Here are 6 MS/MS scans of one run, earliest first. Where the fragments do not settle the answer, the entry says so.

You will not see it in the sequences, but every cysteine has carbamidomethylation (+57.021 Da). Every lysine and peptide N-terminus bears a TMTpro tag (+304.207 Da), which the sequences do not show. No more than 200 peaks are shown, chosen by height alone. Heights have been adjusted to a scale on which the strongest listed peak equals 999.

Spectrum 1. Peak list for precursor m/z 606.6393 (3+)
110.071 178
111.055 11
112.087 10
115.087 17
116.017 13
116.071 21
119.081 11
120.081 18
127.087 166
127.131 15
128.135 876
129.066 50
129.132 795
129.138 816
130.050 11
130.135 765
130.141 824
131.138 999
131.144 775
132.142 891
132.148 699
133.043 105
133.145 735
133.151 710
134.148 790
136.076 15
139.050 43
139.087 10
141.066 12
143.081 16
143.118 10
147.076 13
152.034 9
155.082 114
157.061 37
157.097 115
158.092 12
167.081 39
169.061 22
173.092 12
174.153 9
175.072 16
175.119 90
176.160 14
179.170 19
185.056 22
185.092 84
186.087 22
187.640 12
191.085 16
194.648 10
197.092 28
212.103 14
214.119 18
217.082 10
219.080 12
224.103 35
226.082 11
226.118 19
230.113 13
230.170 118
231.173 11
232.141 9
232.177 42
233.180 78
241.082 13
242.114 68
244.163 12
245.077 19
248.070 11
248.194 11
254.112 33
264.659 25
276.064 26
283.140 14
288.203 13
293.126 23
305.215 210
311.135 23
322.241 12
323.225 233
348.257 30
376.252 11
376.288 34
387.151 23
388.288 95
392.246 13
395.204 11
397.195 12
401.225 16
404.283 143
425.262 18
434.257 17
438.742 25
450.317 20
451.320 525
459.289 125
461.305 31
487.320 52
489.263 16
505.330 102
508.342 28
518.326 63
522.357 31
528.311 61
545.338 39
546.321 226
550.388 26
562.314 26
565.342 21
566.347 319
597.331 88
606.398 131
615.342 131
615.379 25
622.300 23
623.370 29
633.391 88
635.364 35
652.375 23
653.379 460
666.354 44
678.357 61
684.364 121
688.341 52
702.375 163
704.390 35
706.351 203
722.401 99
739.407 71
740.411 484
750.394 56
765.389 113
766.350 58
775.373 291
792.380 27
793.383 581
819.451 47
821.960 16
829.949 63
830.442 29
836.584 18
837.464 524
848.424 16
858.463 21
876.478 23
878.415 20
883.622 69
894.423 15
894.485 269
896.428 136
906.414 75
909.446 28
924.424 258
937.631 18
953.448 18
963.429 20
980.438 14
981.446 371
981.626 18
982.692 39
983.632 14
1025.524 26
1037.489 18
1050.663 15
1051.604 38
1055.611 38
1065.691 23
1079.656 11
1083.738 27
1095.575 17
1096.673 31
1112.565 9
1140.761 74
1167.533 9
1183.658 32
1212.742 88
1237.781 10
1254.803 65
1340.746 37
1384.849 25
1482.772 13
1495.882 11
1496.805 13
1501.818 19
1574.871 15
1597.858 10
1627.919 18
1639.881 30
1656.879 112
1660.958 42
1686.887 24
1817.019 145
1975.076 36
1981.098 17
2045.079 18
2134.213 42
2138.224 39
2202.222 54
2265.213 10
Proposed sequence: PGSCSMGPSSDK
How sure: secure
Annotated peaks: {"131.138": "reporter", "132.142": "reporter", "128.135": "reporter", "130.141": "reporter", "129.138": "reporter", "129.132": "reporter", "134.148": "reporter", "131.144": "reporter", "130.135": "reporter", "133.145": "reporter", "133.151": "reporter", "132.148": "reporter", "793.383": "b5+", "451.320": "y1+", "837.464": "y5+", "740.411": "y4+", "653.379": "y3+", "981.446": "b7+", "566.347": "y2+", "775.373": "b5-H2O+", "894.485": "y6+", "924.424": "b6+", "546.321": "b3+", "305.215": "intact tag", "706.351": "b4+", "127.087": "internal-GP-CO", "896.428": "a6+", "459.289": "b2+", "157.097": "internal-PS-CO", "155.082": "internal-GP", "765.389": "a5+", "133.043": "imm. C(cam)", "722.401": "y4-H2O+", "185.092": "internal-PS", "906.414": "b6-H2O+", "242.114": "internal-GPS", "518.326": "a3+", "678.357": "a4+", "528.311": "b3-H2O+", "688.341": "b4-H2O+", "819.451": "y5-H2O+", "167.081": "internal-PS-H2O", "157.061": "internal-SS-H2O", "224.103": "internal-GPS-H2O", "635.364": "y3-H2O+", "1025.524": "y7+", "438.742": "y6-H2O++", "387.151": "internal-PSSD", "876.478": "y6-H2O+", "963.429": "b7-H2O+", "953.448": "a7+", "175.072": "internal-SS", "191.085": "internal-SM-CO", "127.131": "reporter", "147.076": "internal-SS-CO", "219.080": "internal-SM", "248.070": "internal-SC", "1112.565": "y8+"}

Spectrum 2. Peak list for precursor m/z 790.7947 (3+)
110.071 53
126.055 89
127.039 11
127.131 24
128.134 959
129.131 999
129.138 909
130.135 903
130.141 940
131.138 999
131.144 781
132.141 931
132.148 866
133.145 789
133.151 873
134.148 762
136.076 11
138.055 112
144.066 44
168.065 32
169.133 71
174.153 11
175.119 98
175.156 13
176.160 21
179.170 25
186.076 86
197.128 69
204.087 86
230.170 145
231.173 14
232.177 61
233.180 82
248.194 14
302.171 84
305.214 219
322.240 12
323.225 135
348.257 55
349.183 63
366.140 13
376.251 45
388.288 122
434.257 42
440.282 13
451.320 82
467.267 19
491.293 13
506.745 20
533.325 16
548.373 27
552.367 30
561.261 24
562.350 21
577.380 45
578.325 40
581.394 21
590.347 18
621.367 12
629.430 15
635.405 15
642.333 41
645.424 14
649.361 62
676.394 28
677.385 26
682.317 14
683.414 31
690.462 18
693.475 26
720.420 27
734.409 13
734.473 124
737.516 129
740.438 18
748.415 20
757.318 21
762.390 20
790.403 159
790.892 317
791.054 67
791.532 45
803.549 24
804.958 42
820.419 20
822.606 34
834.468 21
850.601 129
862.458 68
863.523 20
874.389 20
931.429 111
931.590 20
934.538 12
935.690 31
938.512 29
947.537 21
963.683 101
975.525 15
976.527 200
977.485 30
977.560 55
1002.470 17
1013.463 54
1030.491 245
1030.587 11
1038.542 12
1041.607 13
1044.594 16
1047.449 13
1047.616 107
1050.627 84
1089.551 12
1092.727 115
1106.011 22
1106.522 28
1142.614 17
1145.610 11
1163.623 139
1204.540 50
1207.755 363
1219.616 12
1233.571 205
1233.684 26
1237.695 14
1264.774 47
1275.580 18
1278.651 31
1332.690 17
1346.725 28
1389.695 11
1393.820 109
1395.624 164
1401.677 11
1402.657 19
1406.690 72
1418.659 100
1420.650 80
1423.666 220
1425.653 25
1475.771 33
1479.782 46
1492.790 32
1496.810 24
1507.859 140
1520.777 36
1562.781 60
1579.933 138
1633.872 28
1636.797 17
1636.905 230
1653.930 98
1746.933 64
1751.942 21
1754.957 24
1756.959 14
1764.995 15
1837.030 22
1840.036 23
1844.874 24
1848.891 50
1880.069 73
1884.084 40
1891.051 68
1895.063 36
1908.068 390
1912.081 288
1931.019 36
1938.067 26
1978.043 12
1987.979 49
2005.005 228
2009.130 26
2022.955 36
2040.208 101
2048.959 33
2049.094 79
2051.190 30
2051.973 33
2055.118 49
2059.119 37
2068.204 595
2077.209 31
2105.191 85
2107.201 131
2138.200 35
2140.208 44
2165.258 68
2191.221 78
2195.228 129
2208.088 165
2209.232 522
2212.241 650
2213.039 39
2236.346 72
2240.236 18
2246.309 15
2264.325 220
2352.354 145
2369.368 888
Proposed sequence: KIIEN(+0.98)GENEKPVS
How sure: secure
Annotated peaks: {"131.138": "reporter", "129.131": "reporter", "128.134": "reporter", "130.141": "reporter", "132.141": "reporter", "129.138": "reporter", "130.135": "reporter", "133.151": "reporter", "132.148": "reporter", "133.145": "reporter", "131.144": "reporter", "134.148": "reporter", "1207.755": "b5+", "1636.905": "b9+", "305.214": "intact tag", "1507.859": "b8+", "1163.623": "y8+", "737.516": "b1+", "850.601": "b2+", "734.473": "y4+", "1092.727": "b4+", "1393.820": "b7+", "963.683": "b3+", "302.171": "y3+", "977.560": "y6+", "1264.774": "b6+", "1520.777": "y11+", "822.606": "a2+", "1278.651": "y9+", "935.690": "a3+", "2051.190": "b10-H2O+", "1633.872": "y12+", "127.131": "reporter", "863.523": "y5+", "1145.610": "y8-H2O+"}

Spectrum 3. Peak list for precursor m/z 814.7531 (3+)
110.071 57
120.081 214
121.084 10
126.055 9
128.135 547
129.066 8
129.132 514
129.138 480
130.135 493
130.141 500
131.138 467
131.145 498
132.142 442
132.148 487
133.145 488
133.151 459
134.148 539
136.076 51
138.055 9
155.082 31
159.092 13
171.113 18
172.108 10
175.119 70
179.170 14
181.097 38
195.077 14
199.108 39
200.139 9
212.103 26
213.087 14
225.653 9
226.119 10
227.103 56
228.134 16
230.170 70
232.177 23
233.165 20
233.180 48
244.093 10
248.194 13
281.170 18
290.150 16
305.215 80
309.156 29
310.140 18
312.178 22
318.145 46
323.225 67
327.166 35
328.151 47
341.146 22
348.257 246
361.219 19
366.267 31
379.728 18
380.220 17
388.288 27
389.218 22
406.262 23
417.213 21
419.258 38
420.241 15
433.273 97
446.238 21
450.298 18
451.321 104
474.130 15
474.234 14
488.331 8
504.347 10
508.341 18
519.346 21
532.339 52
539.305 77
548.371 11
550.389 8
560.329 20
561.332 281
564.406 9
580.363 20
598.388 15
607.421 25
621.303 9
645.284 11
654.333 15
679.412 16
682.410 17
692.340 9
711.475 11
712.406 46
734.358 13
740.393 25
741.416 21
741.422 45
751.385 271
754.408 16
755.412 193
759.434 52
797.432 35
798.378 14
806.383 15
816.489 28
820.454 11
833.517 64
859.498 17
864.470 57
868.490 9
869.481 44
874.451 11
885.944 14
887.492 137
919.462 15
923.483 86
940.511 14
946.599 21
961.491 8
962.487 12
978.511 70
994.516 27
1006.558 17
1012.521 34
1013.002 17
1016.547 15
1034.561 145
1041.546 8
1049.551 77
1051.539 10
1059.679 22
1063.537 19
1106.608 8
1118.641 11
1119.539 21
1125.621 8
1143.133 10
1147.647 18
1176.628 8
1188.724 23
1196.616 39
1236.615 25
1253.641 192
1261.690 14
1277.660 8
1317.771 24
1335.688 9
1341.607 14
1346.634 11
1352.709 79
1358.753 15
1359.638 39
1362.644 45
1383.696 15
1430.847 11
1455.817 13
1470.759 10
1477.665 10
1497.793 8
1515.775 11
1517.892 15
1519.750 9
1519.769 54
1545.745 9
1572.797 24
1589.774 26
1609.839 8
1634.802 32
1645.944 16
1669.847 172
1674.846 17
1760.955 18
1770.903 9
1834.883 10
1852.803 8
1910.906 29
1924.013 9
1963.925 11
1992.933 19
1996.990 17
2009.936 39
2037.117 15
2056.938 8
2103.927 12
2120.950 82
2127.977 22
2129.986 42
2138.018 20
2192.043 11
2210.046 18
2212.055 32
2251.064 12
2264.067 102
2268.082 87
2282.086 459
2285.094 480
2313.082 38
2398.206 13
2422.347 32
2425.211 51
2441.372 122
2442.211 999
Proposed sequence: unidentified

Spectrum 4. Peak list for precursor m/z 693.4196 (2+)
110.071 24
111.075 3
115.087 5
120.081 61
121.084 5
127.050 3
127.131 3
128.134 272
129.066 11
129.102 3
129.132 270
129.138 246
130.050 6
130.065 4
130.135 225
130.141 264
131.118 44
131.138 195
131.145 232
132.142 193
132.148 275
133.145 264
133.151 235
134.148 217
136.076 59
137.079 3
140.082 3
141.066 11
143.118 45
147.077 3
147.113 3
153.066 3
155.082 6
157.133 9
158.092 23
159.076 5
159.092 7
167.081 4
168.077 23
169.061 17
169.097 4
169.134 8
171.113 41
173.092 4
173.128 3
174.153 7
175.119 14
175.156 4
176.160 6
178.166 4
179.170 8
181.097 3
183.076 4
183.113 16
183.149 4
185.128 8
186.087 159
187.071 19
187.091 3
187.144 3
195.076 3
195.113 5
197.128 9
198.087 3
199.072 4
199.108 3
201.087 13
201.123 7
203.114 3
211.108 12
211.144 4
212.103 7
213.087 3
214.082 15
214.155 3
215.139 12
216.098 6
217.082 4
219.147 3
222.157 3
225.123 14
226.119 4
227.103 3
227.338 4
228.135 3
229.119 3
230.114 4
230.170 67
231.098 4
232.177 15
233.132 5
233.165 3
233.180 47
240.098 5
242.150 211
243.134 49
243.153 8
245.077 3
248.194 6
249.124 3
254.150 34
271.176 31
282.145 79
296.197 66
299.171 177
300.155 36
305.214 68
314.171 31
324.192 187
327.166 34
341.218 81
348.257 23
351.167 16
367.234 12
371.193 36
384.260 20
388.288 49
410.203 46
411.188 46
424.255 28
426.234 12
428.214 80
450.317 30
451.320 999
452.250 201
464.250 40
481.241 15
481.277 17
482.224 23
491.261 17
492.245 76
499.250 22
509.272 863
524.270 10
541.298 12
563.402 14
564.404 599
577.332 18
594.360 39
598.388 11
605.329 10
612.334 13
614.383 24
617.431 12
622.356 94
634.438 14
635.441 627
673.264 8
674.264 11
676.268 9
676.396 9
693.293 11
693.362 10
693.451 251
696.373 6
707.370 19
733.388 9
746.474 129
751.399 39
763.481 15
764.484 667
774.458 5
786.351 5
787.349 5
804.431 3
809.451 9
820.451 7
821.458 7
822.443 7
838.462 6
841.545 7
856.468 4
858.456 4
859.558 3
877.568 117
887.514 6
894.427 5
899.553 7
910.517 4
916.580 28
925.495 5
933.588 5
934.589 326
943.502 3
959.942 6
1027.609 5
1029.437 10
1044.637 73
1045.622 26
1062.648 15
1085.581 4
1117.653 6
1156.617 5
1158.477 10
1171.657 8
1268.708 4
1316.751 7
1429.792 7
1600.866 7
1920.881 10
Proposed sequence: M(+15.99)GLEALK
How sure: secure
Annotated peaks: {"451.320": "y1+", "509.272": "b2+", "764.484": "y4+", "635.441": "y3+", "564.404": "y2+", "934.589": "y6+", "132.148": "reporter", "128.134": "reporter", "129.132": "reporter", "130.141": "reporter", "133.145": "reporter", "129.138": "reporter", "133.151": "reporter", "131.145": "reporter", "130.135": "reporter", "134.148": "reporter", "452.250": "b1+", "131.138": "reporter", "132.142": "reporter", "746.474": "y4-H2O+", "877.568": "y5+", "622.356": "b3+", "282.145": "internal-GLE-H2O", "305.214": "intact tag", "243.134": "internal-LE", "143.118": "internal-GL-CO", "171.113": "internal-GL", "751.399": "b4+", "594.360": "a3+", "371.193": "internal-GLEA", "300.155": "internal-GLE", "314.171": "internal-LEA", "424.255": "a1+", "916.580": "y6-H2O+", "491.261": "b2-H2O+", "481.277": "a2+", "225.123": "internal-LE-H2O", "201.087": "internal-EA", "617.431": "y3-H2O+", "215.139": "internal-LE-CO", "733.388": "b4-H2O+", "157.133": "internal-AL-CO", "185.128": "internal-AL", "822.443": "b5+", "173.092": "internal-EA-CO", "183.076": "internal-EA-H2O", "804.431": "b5-H2O+", "859.558": "y5-H2O+", "127.131": "reporter"}

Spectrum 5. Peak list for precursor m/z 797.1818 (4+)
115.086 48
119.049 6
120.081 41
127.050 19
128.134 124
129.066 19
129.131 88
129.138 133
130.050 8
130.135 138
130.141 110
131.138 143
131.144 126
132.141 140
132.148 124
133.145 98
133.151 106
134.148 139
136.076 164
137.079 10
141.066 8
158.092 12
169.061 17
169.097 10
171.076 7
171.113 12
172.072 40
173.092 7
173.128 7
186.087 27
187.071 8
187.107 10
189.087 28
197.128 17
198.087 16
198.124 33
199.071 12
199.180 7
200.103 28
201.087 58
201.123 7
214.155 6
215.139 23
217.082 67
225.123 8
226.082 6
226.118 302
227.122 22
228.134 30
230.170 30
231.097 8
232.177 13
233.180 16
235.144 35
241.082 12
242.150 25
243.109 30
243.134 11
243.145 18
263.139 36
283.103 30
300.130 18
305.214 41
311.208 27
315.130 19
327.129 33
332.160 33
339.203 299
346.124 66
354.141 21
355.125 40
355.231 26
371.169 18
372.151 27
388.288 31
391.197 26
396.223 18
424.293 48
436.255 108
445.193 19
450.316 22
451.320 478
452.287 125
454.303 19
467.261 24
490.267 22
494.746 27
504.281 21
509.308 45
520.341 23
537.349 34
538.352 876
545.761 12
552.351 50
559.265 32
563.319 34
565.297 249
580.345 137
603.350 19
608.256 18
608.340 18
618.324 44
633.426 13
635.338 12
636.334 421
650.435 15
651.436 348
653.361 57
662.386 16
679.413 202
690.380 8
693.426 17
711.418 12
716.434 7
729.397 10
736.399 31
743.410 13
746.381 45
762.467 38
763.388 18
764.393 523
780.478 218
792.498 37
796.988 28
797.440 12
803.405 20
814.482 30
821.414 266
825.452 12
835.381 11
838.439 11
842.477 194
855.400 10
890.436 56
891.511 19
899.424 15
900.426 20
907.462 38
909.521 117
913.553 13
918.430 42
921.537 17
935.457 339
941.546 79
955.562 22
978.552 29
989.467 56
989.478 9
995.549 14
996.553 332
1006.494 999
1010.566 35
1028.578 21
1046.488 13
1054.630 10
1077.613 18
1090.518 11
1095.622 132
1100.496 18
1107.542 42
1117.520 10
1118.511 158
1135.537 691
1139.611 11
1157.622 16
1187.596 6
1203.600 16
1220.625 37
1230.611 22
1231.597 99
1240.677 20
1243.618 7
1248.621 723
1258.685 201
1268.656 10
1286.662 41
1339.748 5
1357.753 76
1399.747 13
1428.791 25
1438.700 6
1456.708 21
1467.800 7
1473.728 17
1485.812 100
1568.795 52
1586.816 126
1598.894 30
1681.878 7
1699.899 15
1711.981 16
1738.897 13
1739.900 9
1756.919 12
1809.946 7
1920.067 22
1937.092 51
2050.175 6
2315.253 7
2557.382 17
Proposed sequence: MEAQGNAELPQLLGAVYVSEELSK via the M+1 peak
How sure: secure
Annotated peaks: {"1006.494": "b7+", "538.352": "y2+", "1248.621": "b9+", "1135.537": "b8+", "764.393": "b4+", "451.320": "y1+", "636.334": "b3+", "651.436": "y3+", "935.457": "b6+", "996.553": "y6+", "226.118": "internal-PQ", "339.203": "internal-LPQ", "821.414": "b5+", "565.297": "b2+", "780.478": "y4+", "1258.685": "y8+", "136.076": "imm. Y", "1118.511": "b8-NH3+", "131.138": "reporter", "132.141": "reporter", "134.148": "reporter", "130.135": "reporter", "580.345": "internal-PQLLGA", "129.138": "reporter", "1095.622": "y7+", "1586.816": "b12+", "131.144": "reporter", "452.287": "internal-LPQL", "128.134": "reporter", "132.148": "reporter", "909.521": "y5+", "130.141": "reporter", "436.255": "b1+", "133.151": "reporter", "1485.812": "y11+", "1231.597": "b9-NH3+", "133.145": "reporter", "129.131": "reporter", "1357.753": "y9+", "217.082": "internal-SE", "346.124": "internal-SEE", "201.087": "internal-EA", "989.467": "b7-NH3+", "1568.795": "b12-H2O+", "1937.092": "y15+", "509.308": "internal-PQLLG", "746.381": "b4-H2O+", "618.324": "b3-H2O+", "1107.542": "a8+", "918.430": "b6-NH3+", "305.214": "intact tag", "172.072": "internal-GN", "762.467": "y4-H2O+", "907.462": "a6+", "1220.625": "a9+", "263.139": "internal-VY", "235.144": "internal-VY-CO", "198.124": "internal-PQ-CO", "736.399": "a4+", "1598.894": "y12+", "243.109": "internal-GNA", "228.134": "internal-GAV", "200.103": "internal-AQ", "189.087": "internal-SE-CO", "186.087": "internal-QG", "372.151": "internal-GNAE", "391.197": "internal-GAVY", "355.231": "internal-QLL", "1428.791": "y10+", "242.150": "internal-QL", "215.139": "internal-EL-CO", "520.341": "y2-H2O+", "1230.611": "b9-H2O+", "227.122": "internal-PQ M+1", "490.267": "y6-NH3++", "1920.067": "y15-NH3+", "1456.708": "b11-NH3+", "1240.677": "y8-H2O+", "803.405": "b5-H2O+", "891.511": "y5-H2O+", "315.130": "internal-NAE", "129.066": "internal-GA", "445.193": "internal-VSEE", "608.340": "a3+", "1077.613": "y7-H2O+", "300.130": "internal-QGN", "371.169": "internal-AQGN", "1473.728": "b11+", "1711.981": "y13+", "1699.899": "b13+", "633.426": "y3-H2O+", "743.410": "y11++", "1738.897": "b14-H2O+", "199.071": "internal-SE-H2O", "1756.919": "b14+", "171.113": "internal-LG", "158.092": "internal-QG-CO", "243.134": "internal-EL", "187.107": "internal-VS", "169.097": "internal-VS-H2O", "1117.520": "b8-H2O+", "137.079": "imm. Y M+1", "1739.900": "b14-H2O+ M+1", "225.123": "internal-EL-H2O", "1467.800": "y11-H2O+", "1809.946": "b15-H2O+", "173.128": "internal-LS-CO", "173.092": "internal-EA-CO", "201.123": "internal-LS", "1681.878": "b13-H2O+", "2050.175": "y16+", "214.155": "internal-QL-CO", "1339.748": "y9-H2O+"}

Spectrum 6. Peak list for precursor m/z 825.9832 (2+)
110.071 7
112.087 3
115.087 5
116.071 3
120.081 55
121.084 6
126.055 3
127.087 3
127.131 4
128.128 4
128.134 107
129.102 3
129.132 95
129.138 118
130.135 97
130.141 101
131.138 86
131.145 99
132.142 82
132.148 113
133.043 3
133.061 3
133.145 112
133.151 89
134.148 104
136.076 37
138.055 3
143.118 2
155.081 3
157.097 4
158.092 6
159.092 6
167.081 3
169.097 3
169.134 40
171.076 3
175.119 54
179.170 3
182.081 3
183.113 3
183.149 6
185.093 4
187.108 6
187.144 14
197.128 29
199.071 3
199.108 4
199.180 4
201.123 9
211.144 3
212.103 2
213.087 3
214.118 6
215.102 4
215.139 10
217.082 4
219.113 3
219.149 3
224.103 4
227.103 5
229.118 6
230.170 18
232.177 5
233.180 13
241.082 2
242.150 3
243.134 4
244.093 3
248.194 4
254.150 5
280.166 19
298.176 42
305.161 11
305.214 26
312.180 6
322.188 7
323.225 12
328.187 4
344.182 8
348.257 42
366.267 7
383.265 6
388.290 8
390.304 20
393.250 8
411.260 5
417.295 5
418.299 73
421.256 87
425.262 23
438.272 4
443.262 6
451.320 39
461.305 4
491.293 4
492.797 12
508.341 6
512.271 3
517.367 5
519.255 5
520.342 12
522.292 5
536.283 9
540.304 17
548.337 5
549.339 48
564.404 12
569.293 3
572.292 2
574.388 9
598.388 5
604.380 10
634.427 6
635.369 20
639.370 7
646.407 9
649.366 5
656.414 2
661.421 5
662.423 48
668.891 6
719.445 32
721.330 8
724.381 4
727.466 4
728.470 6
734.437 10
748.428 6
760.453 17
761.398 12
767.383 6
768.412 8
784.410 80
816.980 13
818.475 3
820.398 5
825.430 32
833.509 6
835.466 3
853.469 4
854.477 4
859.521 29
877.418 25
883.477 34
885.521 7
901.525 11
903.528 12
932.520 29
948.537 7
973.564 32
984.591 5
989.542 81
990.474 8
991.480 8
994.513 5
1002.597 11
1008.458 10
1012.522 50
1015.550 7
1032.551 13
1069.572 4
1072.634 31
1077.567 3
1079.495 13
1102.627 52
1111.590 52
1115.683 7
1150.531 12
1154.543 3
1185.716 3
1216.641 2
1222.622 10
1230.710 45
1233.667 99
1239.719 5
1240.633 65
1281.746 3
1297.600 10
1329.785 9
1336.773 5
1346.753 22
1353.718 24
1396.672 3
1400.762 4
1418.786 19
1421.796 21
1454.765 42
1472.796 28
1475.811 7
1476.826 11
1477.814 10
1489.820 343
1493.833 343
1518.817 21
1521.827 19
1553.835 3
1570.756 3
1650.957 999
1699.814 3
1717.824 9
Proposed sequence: LMLGPSVLDVFR
How sure: secure
Annotated peaks: {"1650.957": "precursor+", "129.138": "reporter", "132.148": "reporter", "133.145": "reporter", "128.134": "reporter", "134.148": "reporter", "130.141": "reporter", "131.145": "reporter", "1233.667": "y11+", "130.135": "reporter", "129.132": "reporter", "133.151": "reporter", "421.256": "y3+", "131.138": "reporter", "132.142": "reporter", "989.542": "y9+", "418.299": "b1+", "120.081": "imm. F", "175.119": "y1+", "1102.627": "y10+", "662.423": "b3+", "549.339": "b2+", "1230.710": "b9+", "719.445": "b4+", "932.520": "y8+", "305.214": "intact tag", "390.304": "a1+", "816.980": "precursor-H2O++", "903.528": "b6+", "1002.597": "b7+", "305.161": "y2-NH3+", "536.283": "y4+", "1329.785": "b10+", "885.521": "b6-H2O+", "1115.683": "b8+", "322.188": "y2+", "158.092": "y1-NH3+", "634.427": "a3+", "121.084": "imm. F M+1", "649.366": "y5+", "984.591": "b7-H2O+", "519.255": "y4-NH3+", "328.187": "internal-VLD", "127.131": "reporter", "128.128": "reporter", "835.466": "y7+", "512.271": "internal-PSVLD", "112.087": "imm. R-NH3", "1216.641": "y11-NH3+"}

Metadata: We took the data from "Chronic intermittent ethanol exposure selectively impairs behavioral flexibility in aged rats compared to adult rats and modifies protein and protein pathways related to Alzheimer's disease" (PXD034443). Origin (species): Rattus norvegicus. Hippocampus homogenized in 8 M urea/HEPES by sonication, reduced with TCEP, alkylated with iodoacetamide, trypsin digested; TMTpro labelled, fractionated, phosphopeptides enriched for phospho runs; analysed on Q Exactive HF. Conditions of this sample: material: hippocampus; time: aged (70 weeks old at start); tmt mix: ethanol gavage and water gavage rats; fraction: 1. The proteins had been digested by trypsin. MS used: Q Exactive HF.